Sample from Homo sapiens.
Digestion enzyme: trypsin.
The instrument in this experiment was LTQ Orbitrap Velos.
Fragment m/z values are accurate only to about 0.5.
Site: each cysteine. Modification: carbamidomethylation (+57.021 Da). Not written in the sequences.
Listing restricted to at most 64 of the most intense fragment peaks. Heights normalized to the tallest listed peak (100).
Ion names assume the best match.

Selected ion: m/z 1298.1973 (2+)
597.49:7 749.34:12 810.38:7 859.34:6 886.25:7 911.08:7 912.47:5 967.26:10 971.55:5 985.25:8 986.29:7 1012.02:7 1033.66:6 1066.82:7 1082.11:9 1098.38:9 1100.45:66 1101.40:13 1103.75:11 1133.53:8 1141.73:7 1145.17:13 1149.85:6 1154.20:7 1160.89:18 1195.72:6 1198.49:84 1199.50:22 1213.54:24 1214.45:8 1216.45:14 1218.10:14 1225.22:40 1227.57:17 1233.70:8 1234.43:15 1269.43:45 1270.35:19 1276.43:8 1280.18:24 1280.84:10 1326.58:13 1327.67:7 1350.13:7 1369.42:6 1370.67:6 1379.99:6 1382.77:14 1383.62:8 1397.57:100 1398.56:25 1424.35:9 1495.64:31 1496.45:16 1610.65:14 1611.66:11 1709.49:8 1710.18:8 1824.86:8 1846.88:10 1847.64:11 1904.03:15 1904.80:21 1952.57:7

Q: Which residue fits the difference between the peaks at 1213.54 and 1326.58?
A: The gap amounts to 113.04; the matching residue is leucine or isoleucine (L/I) at residue mass 113.08.

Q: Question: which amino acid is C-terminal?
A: Lysine, i.e. K.

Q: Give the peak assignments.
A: 1198.49 -> y11, 1269.43 -> y12, 1382.77 -> y13, 1495.64 -> y14, 1610.65 -> y15, 1846.88 -> y17, 1904.03 -> y18, 1098.38 -> y20++, 1141.73 -> y21++, 1227.57 -> y24++, 749.34 -> b9, 886.25 -> b10, 985.25 -> b11, 1100.45 -> b12, 1213.54 -> b13, 1326.58 -> b14, 1397.57 -> b15, 1225.22 -> b25++, 1218.10 -> y24-H2O++, 967.26 -> b11-H2O, 1199.50 -> y11 iso1, 1214.45 -> b13 iso1, 1270.35 -> y12 iso1, 1327.67 -> b14 iso1, 1383.62 -> y13 iso1, 1398.56 -> b15 iso1, 1496.45 -> y14 iso1, 1611.66 -> y15 iso1

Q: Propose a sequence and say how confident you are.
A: AAGGGSYKGHVDILAPTVQELAALEK (confidence 99%)

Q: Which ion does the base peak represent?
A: Assignment for m/z 1397.57: b15, i.e. the first 15 residues (AAGGGSYKGHVDILA), charge 1+.

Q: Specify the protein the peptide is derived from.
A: ATP-dependent RNA helicase DDX1 (DDX1, Q92499), residues 695 to 720.

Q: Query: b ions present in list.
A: b9, b10, b11, b12, b13, b14, b15 and b25.

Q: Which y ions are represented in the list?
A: y11, y12, y13, y14, y15, y17, y18, y20, y21 and y24.